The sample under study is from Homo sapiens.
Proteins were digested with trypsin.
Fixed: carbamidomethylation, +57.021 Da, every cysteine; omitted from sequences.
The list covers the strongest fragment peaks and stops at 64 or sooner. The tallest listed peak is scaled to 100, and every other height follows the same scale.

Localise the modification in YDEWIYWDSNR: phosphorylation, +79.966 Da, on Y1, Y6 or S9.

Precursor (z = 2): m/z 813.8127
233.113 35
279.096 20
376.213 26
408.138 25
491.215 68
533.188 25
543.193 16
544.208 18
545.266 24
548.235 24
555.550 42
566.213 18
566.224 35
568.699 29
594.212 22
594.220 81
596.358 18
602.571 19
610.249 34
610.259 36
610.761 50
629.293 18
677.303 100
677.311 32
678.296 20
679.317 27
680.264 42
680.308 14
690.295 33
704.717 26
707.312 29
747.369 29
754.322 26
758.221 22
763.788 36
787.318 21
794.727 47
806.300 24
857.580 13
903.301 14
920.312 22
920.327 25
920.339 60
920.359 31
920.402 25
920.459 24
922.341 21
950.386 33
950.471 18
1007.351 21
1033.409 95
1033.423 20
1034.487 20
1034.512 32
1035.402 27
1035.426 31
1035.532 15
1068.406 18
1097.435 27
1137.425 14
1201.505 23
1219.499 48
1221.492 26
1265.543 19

The position is Y6, as in YDEWIY[+79.9663]WDSNR. A modification at Y6 accounts for y4 at 491.215 and y5 at 677.303, whereas one at S9 does not. Looking at b4 at 594.220, y7 at 1033.409 and y8 at 1219.499, the match is with Y6, not with Y1.

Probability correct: 0.90
Fragment annotation:
279.10: b2
408.14: b3
491.22: y4
566.22: a4
594.22: b4
610.25: y8^2
677.30: y5
707.31: b5
903.30: y6-NH3
920.33: y6
1033.41: y7
1219.50: y8